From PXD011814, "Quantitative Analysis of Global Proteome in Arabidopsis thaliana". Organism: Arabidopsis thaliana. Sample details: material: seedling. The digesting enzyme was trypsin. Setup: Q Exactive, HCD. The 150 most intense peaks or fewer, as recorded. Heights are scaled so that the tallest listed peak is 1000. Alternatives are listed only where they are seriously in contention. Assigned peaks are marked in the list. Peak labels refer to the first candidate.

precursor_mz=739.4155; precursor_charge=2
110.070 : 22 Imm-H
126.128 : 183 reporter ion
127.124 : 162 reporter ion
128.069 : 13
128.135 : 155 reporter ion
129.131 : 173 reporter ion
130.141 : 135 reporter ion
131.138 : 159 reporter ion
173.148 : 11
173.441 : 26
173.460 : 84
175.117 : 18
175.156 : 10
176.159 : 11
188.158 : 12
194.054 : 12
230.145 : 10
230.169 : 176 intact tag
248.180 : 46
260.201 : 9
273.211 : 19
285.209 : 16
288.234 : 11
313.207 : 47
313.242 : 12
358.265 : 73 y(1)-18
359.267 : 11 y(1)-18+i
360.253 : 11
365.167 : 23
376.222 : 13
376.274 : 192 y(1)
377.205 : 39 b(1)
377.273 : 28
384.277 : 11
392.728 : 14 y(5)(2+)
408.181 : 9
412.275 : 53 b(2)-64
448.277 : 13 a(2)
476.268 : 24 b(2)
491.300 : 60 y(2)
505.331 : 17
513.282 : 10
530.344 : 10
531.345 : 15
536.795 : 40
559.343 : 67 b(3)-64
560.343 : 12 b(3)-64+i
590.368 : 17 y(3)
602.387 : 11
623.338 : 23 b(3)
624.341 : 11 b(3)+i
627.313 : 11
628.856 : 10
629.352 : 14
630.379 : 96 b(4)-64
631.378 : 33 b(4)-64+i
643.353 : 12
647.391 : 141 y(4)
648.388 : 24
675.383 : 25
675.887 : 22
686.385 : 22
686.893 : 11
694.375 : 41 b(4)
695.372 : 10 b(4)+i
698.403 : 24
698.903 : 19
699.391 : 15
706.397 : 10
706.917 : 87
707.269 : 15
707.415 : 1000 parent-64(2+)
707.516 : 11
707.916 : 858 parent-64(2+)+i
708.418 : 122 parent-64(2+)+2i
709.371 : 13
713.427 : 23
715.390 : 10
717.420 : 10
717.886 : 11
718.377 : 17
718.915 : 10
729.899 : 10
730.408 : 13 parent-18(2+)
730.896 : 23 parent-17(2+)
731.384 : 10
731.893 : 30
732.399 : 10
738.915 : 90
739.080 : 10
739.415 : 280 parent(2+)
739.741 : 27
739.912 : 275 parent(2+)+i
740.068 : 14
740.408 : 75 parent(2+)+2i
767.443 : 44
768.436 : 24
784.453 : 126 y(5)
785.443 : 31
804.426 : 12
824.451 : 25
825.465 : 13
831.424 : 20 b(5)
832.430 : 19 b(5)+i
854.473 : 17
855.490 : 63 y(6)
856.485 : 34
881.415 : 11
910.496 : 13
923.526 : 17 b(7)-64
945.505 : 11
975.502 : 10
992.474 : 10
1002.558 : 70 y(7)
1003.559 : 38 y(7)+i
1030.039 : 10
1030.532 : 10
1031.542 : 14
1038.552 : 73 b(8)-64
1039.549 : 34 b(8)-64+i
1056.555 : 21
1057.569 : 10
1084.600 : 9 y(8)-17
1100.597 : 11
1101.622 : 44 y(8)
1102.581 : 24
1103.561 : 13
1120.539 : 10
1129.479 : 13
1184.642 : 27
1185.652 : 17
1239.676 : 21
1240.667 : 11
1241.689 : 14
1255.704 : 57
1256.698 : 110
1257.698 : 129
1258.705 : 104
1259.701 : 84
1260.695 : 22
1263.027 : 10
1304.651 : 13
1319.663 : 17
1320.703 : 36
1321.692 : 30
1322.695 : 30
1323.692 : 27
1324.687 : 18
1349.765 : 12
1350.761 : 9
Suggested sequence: [TMT6plex]-M[Oxidation]VFAHGVDK[TMT6plex]
Est. probability: 0.99
Mods: a TMT 6/10/11-plex tag on the N-terminus, oxidation on M1 and a TMT 6/10/11-plex tag on K9
Elemental formula: C61[13C]8H110N14[15N]2O17S
Calculated mass: 1476.8165 Da
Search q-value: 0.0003